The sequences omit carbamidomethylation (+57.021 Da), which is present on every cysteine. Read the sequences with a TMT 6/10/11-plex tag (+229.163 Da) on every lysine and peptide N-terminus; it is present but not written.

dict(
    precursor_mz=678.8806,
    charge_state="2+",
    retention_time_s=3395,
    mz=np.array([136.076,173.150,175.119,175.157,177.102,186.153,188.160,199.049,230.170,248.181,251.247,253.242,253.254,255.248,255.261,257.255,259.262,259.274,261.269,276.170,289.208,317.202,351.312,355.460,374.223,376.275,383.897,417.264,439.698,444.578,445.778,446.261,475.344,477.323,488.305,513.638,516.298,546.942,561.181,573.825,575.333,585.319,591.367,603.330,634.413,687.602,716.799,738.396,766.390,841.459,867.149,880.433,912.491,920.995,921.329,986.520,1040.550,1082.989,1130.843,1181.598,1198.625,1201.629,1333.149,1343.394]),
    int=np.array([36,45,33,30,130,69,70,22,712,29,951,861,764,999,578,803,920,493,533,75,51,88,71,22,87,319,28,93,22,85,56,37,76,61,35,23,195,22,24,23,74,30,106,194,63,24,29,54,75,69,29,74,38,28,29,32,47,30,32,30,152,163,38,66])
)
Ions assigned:
376.275 → y1 +K
477.323 → y2 +T
591.367 → y3 +N
841.459 → y5 +SY
912.491 → y6 +A
1040.550 → y8 +GA
317.202 → b1 +S
374.223 → b2 +G
516.298 → b4 +AA
603.330 → b5 +S
766.390 → b6 +Y
880.433 → b7 +N
585.319 → b5-H2O
289.208 → a1
417.264 → a3
488.305 → a4
575.333 → a5
738.396 → a6
136.076 → imm. Y
230.170 → whole tag
Assignment: SGAASYNTK
Estimated confidence: fairly high
Modified residues: only the fixed ones
Chemical formula: C53[13C]8H99N13[15N]2O19
Theoretical neutral mass: 1355.7451 Da
Mass error: +1.2 ppm
Share of listed intensity explained: 22%
Cleavages seen: 8 of 8
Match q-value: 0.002
Source protein: VWFD domain-containing protein (MGAL_10B092382A, A0A8B6HNF8)
Termini: one end was not made by the enzyme
Residues whose order the peaks leave open: none

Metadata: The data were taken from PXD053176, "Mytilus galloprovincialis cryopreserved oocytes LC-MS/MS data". The sample was prepared from Mytilus galloprovincialis. Digested with trypsin. Source instrument: LTQ Orbitrap Elite.